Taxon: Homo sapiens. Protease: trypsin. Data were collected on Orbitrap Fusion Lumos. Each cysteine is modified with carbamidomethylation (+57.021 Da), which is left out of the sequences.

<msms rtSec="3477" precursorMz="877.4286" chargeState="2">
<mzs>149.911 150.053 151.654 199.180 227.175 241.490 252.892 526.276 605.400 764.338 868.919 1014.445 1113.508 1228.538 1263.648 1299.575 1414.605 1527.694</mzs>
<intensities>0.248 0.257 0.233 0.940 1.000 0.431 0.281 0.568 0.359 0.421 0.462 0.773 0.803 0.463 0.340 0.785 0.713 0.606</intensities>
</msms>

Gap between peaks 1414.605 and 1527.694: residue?
It works out to 113.089, which fits leucine or isoleucine (L/I) (residue mass 113.084).

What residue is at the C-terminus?
K, that is, lysine.

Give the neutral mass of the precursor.
1752.843 Da; that is (m/z − 1.00728) times 2.

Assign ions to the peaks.
526.276 [y4+], 1014.445 [y8+], 1113.508 [y9+], 1228.538 [y10+], 1299.575 [y11+], 1414.605 [y12+], 1527.694 [y13+], 764.338 [y13++], 227.175 [b2+], 199.180 [a2+], 868.919 [precursor-NH3++]

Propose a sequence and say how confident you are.
LLLDADVCNVDHQNK (99%)

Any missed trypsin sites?
There are none.